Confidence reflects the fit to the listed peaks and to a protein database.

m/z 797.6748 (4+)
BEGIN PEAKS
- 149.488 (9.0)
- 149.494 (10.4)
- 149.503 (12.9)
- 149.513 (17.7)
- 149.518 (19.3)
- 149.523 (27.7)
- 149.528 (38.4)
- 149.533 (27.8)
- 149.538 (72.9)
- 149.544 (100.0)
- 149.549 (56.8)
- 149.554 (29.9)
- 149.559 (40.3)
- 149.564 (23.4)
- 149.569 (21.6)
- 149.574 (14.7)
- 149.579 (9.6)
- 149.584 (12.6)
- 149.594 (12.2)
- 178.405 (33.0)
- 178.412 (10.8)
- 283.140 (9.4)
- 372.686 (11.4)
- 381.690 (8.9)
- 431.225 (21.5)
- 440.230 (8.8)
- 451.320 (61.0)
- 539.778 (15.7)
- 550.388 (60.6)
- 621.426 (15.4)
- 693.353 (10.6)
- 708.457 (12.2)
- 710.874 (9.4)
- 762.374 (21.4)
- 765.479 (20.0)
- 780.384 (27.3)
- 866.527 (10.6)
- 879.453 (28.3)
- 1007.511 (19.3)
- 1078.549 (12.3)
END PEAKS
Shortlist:
  [+304.2071]-N[-17.0265]GFSSVQATQLQTTQSVEGATGSAVK[+304.2071] [35%]
Measured neutral mass: 3186.670 Da
Fragment assignments: 451.320 [y1 +K[+304.2071]]; 550.388 [y2 +V]; 621.426 [y3 +A]; 708.457 [y4 +S]; 765.479 [y5 +G]; 866.527 [y6 +T]; 693.353 [b4]; 780.384 [b5 +S]; 879.453 [b6 +V]; 1007.511 [b7 +Q]; 1078.549 [b8 +A]; 762.374 [b5-H2O]

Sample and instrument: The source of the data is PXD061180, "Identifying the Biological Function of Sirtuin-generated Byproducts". The biological source of the sample is Homo sapiens. The study asks whether O-acetyl-ADP-ribose, a byproduct of sirtuin deacetylation, and related metabolites bind proteins. HCT116 cell lysates were treated with water or each metabolite, heated over a temperature gradient, and the soluble proteome was quantified in one TMTpro multiplex using a proteome integral solubility (PISA) assay. The runs are basic reversed-phase fractions of that single multiplex. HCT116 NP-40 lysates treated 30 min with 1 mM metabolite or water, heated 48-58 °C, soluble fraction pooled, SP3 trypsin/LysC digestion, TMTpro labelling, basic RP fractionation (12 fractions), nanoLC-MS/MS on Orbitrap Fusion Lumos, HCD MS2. The sample: strain: HCT116; material: cell lysate; extract: soluble fraction after 48-58 °C heat gradient; multiplexed treatments: water control, O-acetyl-ADP-ribose, ADP-ribose, nicotinamide, NAD, AMP (1 mM each). The digestion used trypsin. Mass spectrometer Orbitrap Fusion Lumos, fragmentation HCD.